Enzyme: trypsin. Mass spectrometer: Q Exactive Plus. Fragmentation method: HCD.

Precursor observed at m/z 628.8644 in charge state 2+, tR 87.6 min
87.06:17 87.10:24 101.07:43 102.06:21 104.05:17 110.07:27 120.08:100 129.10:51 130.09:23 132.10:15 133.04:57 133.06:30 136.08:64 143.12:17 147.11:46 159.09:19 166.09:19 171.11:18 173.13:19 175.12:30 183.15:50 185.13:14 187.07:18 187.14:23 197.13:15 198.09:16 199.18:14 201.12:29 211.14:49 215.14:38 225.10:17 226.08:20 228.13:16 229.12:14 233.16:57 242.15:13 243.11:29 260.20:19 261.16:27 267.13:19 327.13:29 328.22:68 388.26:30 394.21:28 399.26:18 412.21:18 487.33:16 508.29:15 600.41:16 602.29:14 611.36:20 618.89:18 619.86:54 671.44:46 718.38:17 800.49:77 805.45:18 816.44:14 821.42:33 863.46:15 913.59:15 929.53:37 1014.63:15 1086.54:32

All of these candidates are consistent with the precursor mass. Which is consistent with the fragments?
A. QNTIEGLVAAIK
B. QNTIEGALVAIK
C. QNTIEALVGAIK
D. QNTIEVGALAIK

C, peptide QNTIEALVGAIK. The b and y ions that match come to 6 for A, 6 for B, 8 for C and 6 for D.

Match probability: 99%
Fragment ions: 87.06 (immonium N), 101.07 (a1), 102.06 (immonium E), 129.10 (y1-18), 130.09 (y1-17), 147.11 (y1), 225.10 (b2-18), 226.08 (b2-17), 228.13 (int(VGA)), 242.15 (int(GAI)), 243.11 (b2), 260.20 (y2), 327.13 (b3-17), 388.26 (y4), 487.33 (y5), 600.41 (y6), 619.86 (precursor-18^2), 671.44 (y7), 800.49 (y8)